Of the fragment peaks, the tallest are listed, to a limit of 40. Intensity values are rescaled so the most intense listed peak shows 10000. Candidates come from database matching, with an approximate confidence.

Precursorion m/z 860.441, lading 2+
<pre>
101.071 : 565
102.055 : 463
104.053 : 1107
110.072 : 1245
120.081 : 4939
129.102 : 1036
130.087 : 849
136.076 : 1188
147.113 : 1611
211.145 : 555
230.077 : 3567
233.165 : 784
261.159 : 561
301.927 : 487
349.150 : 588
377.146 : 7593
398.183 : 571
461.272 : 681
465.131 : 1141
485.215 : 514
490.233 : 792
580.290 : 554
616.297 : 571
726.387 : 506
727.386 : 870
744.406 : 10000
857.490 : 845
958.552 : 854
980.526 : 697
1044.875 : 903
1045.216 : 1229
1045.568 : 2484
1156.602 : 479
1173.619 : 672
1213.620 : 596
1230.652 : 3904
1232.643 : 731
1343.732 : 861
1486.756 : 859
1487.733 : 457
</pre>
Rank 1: NDFIGQSTIPWNSLK
Match probability: 99%
Other candidates: none in contention
Modifications: none
Molecular formula: C78H118N20O24
Calculated monoisotopic mass: 1718.8628 Da
Matched intensity: 77%
Species: Mus musculus
Measured neutral mass: 1718.867 Da
Fragment matches:
147.113: y1
461.272: y4
744.406: y6
857.490: y7
1045.568: y9
1173.619: y10
1230.652: y11
1343.732: y12
230.077: b2
377.146: b3
490.233: b4
129.102: y1-H2O
130.087: y1-NH3
726.387: y6-H2O
1156.602: y10-NH3
1213.620: y11-NH3
349.150: a3
211.145: int(IP)
233.165: int(FI-CO)
261.159: int(FI)
398.183: int(PWN)
485.215: int(PWNS)
101.071: imm. Q
120.081: imm. F

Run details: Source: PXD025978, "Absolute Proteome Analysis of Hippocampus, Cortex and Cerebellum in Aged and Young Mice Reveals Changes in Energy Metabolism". Derived from Mus musculus. Conditions of this sample: strain: C57BL/10J; extract: SDS lysate, MED FASP LysC and trypsin digest. Cleavage enzyme: trypsin. Instrument: Q Exactive HF; fragmentation: HCD.